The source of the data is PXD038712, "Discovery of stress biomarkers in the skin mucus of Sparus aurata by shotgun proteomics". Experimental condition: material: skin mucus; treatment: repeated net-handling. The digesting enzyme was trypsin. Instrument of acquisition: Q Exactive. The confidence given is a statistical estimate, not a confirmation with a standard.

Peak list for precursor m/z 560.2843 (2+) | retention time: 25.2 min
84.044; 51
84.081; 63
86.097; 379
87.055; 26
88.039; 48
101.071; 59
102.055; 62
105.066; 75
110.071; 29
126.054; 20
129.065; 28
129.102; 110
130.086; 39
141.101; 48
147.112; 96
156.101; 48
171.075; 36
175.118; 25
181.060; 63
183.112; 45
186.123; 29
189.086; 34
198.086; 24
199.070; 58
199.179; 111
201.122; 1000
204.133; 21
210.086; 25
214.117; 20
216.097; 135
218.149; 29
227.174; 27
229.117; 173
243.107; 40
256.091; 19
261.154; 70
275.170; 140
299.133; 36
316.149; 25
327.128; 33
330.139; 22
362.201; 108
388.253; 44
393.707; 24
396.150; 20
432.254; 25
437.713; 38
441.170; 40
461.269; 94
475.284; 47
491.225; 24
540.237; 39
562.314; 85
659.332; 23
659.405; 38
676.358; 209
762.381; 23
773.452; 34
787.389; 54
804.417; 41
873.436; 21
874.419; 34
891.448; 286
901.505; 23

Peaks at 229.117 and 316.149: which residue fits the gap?
Gap 87.032: serine (S), residue mass 87.032.

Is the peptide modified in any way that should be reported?
Negative.

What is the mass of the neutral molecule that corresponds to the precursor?
A neutral mass of 1118.554 Da follows from (m/z − 1.00728) × 2.

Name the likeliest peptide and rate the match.
1) DISQNSSIGAK (very strong, 99%)

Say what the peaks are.
201.122 (a2) | 86.097 (imm L/I) | 891.448 (y9) | 676.358 (y7) | 229.117 (b2) | 275.170 (y3) | 216.097 (internal SQ) | 129.102 (y1-H2O) | 147.112 (y1) | 562.314 (y6) | 84.081 (imm K-NH3) | 101.071 (imm Q) | 787.389 (y8-NH3) | 84.044 (imm Q-NH3) | 88.039 (a1) | 475.284 (y5) | 388.253 (y4) | 804.417 (y8) | 243.107 (internal QN) | 130.086 (y1-NH3) | 540.237 (b5-H2O) | 437.713 (y9-NH3(2+)) | 874.419 (y9-NH3) | 218.149 (y2) | 129.065 (internal GA) | 87.055 (imm N) | 316.149 (b3) | 393.707 (y8-H2O(2+)) | 198.086 (internal SQ-H2O) | 659.332 (y7-NH3) | 330.139 (internal SQN) | 873.436 (y9-H2O)

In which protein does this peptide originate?
5'-3' exoribonuclease (XRN2, A0A671WZZ8), residues 756 to 766.

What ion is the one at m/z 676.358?
The ion y7 gives the peak at m/z 676.358; it corresponds to the last 7 residues (NSSIGAK), charge 1+.

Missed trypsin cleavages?
It has none.